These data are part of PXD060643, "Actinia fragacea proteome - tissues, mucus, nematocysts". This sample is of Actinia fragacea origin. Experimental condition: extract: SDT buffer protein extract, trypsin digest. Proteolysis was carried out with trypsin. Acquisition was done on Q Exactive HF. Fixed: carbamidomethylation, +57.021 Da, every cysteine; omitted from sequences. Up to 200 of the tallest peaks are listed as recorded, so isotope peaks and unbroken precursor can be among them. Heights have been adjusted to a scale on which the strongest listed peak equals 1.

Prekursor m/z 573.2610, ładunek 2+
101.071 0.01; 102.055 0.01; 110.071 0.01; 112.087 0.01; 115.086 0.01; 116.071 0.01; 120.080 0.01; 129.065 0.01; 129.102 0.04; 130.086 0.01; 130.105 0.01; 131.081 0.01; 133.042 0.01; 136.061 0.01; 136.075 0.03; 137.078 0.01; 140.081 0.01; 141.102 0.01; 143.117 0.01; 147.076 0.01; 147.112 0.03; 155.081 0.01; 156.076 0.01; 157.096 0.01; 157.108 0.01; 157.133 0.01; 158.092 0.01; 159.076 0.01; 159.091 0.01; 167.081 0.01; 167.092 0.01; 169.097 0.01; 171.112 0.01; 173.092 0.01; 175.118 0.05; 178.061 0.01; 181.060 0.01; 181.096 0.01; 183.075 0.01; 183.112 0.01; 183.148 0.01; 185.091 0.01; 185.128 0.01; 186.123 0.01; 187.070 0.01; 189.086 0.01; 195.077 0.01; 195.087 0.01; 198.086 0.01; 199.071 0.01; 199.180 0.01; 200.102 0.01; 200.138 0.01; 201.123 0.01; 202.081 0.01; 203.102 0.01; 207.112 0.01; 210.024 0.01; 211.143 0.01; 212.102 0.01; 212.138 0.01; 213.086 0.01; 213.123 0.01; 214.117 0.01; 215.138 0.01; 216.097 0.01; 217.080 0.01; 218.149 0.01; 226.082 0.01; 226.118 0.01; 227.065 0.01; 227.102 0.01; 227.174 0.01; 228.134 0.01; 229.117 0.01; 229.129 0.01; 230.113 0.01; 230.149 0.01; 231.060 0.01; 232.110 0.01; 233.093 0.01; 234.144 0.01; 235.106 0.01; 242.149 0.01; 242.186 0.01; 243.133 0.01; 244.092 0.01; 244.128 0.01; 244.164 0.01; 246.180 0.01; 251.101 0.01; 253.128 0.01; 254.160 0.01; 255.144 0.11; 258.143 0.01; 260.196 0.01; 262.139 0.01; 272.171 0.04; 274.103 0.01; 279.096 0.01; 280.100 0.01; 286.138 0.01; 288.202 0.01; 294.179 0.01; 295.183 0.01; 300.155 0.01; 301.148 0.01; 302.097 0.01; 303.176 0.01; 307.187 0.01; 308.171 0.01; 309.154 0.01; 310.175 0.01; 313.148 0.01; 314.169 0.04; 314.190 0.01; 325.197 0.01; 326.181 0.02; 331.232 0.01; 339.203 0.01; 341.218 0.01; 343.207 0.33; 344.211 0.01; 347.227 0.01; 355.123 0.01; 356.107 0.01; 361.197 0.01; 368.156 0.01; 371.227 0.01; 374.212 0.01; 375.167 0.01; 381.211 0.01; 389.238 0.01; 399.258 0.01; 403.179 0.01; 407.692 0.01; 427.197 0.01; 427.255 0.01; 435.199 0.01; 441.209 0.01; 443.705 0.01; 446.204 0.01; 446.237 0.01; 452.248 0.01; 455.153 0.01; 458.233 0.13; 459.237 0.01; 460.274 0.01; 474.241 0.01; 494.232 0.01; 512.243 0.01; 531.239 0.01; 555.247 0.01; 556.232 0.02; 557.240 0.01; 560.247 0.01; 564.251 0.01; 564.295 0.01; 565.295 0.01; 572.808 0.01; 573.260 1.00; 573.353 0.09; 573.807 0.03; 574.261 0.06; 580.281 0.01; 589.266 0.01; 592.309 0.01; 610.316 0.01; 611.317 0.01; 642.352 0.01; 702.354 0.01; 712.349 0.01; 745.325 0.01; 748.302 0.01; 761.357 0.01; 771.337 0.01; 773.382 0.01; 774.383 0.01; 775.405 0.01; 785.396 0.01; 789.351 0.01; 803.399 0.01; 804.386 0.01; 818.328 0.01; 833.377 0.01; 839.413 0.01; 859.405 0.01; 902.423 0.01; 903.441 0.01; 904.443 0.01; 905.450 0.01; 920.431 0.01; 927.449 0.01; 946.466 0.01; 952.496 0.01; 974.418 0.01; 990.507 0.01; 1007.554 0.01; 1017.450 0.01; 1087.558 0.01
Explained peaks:
m/z 573.26: parent^2+
m/z 129.10: y1-H2O
m/z 147.11: y1
m/z 136.08: Y immonium
m/z 130.09: y1-NH3
m/z 610.32: y6
m/z 564.25: parent-H2O^2+
m/z 310.18: y2
m/z 101.07: a1
m/z 102.06: E immonium
m/z 244.09: b2
m/z 452.25: y4
m/z 226.08: b2-H2O
m/z 216.10: a2
m/z 227.07: b2-NH3
m/z 381.21: y3
m/z 773.38: y7
m/z 902.42: y8
m/z 355.12: b3-H2O
m/z 818.33: b8-H2O
m/z 130.11: y1-H2O iso1
m/z 137.08: Y immonium iso1
m/z 356.11: b3-NH3
m/z 774.38: y7 iso1
m/z 611.32: y6 iso1
m/z 1017.45: y9
m/z 592.31: y6-H2O
Peptide: QDEYGTAAYK, 75%
Observed mass: 1144.507 Da